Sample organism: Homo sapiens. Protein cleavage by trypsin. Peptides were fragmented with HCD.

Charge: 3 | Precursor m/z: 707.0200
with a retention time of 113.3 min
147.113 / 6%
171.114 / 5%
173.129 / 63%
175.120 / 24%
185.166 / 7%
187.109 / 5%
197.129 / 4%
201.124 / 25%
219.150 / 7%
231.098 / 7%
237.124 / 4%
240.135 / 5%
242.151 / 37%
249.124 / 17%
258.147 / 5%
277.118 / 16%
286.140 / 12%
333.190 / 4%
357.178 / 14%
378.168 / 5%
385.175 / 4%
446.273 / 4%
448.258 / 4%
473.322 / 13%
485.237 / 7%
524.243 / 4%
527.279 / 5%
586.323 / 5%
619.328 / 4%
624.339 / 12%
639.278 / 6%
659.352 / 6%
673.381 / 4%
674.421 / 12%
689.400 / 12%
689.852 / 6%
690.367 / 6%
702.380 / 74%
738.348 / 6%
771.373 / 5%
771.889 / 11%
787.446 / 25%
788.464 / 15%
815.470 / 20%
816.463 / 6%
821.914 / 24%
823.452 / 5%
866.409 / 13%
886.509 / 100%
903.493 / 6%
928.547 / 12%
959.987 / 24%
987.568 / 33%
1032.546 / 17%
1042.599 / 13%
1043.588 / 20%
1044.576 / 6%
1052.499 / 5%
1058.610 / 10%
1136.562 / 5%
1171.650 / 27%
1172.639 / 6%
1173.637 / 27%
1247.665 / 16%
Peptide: SIFETYMSKEDVSEGLKR
Chance of being right: 0.99
PTMs: none
Theoretical neutral mass: 2118.0303 Da
Observed mass: 2118.038 Da
Order not shown by the fragments: S1-I2, F3-E4, T5-Y6, S8-K9, S13-E14, G15-K17
Matched peaks: 173.13 is a2, 175.12 is y1, 201.12 is b2, 378.17 is int. FET, 473.32 is y4, 624.34 is y11(2+), 689.40 is y6, 689.85 is y12(2+), 788.46 is y7, 821.91 is y14(2+), 903.49 is y8, 1032.55 is y9, 1247.67 is y11
Another precursor seems to contribute: AAVDATVNQVLASR, charge 2, m/z 707.89; its peaks: 242.15 is b3, 333.19 is y3, 357.18 is b4, 446.27 is y4, 787.45 is y7, 886.51 is y8, 987.57 is y9